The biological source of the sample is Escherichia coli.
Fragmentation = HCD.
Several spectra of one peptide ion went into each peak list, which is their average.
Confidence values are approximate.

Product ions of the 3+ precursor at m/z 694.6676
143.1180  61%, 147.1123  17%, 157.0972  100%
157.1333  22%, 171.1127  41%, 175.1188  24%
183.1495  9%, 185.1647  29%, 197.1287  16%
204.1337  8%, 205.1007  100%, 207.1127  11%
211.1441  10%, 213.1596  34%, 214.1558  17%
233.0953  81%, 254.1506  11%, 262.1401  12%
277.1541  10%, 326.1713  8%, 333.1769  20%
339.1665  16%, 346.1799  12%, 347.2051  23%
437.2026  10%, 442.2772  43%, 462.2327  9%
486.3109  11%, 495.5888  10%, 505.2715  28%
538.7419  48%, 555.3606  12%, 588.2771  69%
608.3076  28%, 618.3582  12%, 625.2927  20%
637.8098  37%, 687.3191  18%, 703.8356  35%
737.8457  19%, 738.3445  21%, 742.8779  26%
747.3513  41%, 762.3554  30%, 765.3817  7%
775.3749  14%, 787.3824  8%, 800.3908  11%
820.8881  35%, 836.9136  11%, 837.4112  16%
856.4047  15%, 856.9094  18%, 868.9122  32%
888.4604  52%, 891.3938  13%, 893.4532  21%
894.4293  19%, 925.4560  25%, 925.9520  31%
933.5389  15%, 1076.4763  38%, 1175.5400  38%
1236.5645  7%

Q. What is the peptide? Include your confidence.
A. TMIYVTHDQVEAM(+15.99)TLADK [confident, 99%]

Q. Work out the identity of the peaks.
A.
147.1123  y1
262.1401  y2
333.1769  y3
765.3817  y7
894.4293  y8
687.3191  y12++
737.8457  y13++
787.3824  y14++
868.9122  y15++
925.4560  y16++
233.0953  b2
346.1799  b3
608.3076  b5
339.1665  y6-NH3++
836.9136  y15-CH4SO++
893.4532  y16-CH4SO++
205.1007  a2
738.3445  y13++ M+1
837.4112  y15-CH4SO++ M+1
925.9520  y16++ M+1

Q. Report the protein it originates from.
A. Maltose/maltodextrin import ATP-binding protein MalK (malK, P68187), residues 186 to 203.

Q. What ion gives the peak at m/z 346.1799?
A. m/z 346.1799 = b3; the first 3 residues (TMI), charge 1+.

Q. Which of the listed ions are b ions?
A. b2, b3 and b5.

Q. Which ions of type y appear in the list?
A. y1, y2, y3, y7, y8, y12, y13, y14, y15 and y16.